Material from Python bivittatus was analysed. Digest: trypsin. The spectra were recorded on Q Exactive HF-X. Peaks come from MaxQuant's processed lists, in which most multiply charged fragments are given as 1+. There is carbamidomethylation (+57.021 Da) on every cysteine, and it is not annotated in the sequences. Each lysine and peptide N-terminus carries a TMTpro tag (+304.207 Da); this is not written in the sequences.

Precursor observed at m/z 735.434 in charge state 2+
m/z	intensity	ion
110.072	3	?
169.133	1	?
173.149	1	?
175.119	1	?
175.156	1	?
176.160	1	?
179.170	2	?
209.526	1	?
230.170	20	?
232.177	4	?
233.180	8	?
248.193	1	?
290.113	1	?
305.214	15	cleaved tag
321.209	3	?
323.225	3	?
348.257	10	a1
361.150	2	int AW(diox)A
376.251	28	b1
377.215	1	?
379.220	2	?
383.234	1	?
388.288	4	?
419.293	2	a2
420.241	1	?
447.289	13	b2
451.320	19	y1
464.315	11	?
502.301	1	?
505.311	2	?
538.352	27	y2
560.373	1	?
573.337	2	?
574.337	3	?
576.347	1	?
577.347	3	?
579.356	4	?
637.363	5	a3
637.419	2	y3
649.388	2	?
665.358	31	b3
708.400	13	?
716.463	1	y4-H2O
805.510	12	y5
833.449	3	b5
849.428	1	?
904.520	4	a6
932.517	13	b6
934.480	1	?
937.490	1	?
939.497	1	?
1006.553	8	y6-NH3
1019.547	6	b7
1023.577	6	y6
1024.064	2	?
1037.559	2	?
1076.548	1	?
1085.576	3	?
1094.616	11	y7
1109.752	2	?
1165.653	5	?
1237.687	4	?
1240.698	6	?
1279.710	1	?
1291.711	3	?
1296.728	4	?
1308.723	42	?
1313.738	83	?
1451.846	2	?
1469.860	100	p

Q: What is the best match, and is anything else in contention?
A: AAW(diox)APVSK (highly likely)

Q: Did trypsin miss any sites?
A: Zero missed sites.

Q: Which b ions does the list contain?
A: b1, b2, b3, b5, b6 and b7.

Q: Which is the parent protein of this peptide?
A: Hemoglobin subunit alpha-A-like (LOC103065867, A0A9F2MWP2), residues 13 to 20.

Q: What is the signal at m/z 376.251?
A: m/z 376.251, ion b1, the first residue (A), charge 1+.